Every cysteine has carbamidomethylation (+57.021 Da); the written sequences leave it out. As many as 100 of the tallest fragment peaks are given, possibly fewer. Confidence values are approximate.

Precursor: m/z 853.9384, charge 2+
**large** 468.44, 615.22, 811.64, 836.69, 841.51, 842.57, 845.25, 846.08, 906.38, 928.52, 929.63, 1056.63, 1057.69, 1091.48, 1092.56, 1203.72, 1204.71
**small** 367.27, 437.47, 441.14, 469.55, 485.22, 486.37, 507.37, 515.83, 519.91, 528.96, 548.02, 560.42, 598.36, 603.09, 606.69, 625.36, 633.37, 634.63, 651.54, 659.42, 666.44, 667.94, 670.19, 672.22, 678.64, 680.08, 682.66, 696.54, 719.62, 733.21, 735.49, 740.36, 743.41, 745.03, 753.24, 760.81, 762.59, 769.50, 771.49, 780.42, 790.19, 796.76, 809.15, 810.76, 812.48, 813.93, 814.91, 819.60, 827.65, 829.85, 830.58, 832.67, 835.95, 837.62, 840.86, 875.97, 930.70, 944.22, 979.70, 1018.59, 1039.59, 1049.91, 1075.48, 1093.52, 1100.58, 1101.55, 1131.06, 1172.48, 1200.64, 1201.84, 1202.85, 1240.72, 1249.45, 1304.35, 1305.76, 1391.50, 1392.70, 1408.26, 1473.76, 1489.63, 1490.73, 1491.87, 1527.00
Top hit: TTLSTFQSPEFSVTR(+6.02) (0.99)
Elemental formula: C69[13C]6H117N19O26
Error: +0.2 ppm
Share of listed intensity explained: 34%
Bond coverage: 8 of 14
Protein's organism: Mus musculus
Precursor neutral mass: 1705.862 Da
Ions assigned:
- 468.44: y4
- 841.51: y7
- 928.52: y8
- 1056.63: y9
- 528.96: y9^2+
- 1203.72: y10
- 696.54: y12^2+
- 753.24: y13^2+
- 1092.56: b10
- 598.36: y5-17
- 1039.59: y9-17
- 486.37: b5-18
- 633.37: b6-18
- 1075.48: b10-17
- 845.25: prec-18^2+
- 469.55: y4 isotope
- 929.63: y8 isotope
- 1093.52: b10 isotope

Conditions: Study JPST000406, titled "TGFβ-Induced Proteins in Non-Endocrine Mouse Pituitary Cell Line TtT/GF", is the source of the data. Species of origin: Mus musculus. Experimental condition: strain: TtT/GF; material: cultured cells; silac mix: vehicle (light) and SB431542 TGFβ receptor I inhibitor (heavy); fraction: fraction 9. Digestion was done with trypsin. The measurements were made on LTQ Orbitrap. MS2 resolution: low (0.5 m/z tolerance).